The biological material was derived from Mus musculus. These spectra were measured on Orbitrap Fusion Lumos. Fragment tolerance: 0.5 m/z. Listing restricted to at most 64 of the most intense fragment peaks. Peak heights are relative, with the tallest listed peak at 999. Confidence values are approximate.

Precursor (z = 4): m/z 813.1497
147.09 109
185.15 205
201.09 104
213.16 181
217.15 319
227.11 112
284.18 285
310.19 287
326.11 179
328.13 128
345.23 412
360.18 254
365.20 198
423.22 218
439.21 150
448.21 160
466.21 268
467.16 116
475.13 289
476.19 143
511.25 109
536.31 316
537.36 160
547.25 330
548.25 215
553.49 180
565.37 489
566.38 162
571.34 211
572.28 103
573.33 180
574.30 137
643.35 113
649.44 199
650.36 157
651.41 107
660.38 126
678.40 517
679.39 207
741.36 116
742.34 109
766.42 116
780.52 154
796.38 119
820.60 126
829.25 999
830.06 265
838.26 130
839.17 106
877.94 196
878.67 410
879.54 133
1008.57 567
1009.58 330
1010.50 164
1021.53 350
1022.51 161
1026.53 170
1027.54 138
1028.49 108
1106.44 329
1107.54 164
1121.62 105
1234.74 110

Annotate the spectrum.
ion	m/z
y1 +K	147.09
y3 +PT	345.23
y5 +PE	571.34
y9	1106.44
y15^2	877.94
b3 +INH	365.20
b4 +T	466.21
b5 +V	565.37
b6 +I	678.40
b9 +LDD	1021.53
b9^2	511.25
y7-98	796.38
y9-98	1008.57
y11-98	1234.74
y14-98^2	780.52
b4-18	448.21
b6-18	660.38
b5-18 or y14-18^3	547.25
y14-18^2 or y21^3	820.60
y14^2 or y15-98^2	829.25
b4 isotope	467.16
b5 isotope	566.38
y5 isotope	572.28
b6 isotope	679.39
y9-98 isotope	1009.58
b9 isotope	1022.51
y9 isotope	1107.54

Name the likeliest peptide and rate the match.
INHTVILDDPFDDPPDLLIPDRS(+79.97)PEPTK
Confidence: fairly confident

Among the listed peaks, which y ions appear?
y1, y3, y5, y9 and y15.

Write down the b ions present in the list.
b3, b4, b5, b6 and b9.

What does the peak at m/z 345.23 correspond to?
The identity of the m/z 345.23 peak is y3: the last 3 residues (PTK), charge 1+.

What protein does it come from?
Peptidyl-prolyl cis-trans isomerase-like 4 (Ppil4, Q9CXG3), residues 156 to 183.